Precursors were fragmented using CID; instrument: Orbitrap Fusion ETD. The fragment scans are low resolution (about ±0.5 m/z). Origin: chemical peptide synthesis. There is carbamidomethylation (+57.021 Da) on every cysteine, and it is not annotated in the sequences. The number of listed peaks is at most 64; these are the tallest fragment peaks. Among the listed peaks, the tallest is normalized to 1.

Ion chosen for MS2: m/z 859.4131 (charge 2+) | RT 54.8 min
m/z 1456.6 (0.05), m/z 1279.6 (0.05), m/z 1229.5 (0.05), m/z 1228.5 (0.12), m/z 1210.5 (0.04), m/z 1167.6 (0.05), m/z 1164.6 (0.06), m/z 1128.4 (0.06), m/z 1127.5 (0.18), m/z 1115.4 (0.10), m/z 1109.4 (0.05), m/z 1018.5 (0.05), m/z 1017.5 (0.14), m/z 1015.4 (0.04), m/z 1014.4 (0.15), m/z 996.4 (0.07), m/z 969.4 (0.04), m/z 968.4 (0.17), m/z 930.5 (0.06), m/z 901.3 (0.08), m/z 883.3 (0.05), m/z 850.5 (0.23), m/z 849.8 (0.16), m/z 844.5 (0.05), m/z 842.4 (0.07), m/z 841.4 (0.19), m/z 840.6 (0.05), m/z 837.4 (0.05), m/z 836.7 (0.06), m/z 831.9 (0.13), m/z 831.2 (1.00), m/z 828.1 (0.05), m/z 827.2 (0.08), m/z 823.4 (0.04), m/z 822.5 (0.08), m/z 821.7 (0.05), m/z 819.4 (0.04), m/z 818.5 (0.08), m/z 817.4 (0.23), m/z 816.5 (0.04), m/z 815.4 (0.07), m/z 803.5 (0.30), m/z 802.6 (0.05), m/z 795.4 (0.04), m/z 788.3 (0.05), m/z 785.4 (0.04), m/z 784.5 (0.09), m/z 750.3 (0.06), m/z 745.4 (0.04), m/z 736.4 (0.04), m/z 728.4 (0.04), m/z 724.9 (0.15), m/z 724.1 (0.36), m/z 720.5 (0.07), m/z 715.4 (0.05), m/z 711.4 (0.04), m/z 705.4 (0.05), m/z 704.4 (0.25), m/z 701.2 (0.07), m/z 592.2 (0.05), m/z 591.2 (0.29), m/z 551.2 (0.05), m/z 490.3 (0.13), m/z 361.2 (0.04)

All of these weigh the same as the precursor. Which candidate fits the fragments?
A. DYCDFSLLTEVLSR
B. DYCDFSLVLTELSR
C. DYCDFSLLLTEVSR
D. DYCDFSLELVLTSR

(C)

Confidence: high
Marked peaks:
361.2,y3
490.3,y4
591.2,y5
704.4,y6
817.4,y7
930.5,y8
1017.5,y9
1164.6,y10
1279.6,y11
720.5,y12^2+
701.2,b5
788.3,b6
901.3,b7
1014.4,b8
1127.5,b9
1228.5,b10
1456.6,b12
883.3,b7-18
996.4,b8-18
1109.4,b9-18
1210.5,b10-18
850.5,parent-18^2+
592.2,y5 iso1
705.4,y6 iso1
818.5,y7 iso1
1015.4,b8 iso1
1018.5,y9 iso1
1128.4,b9 iso1
1229.5,b10 iso1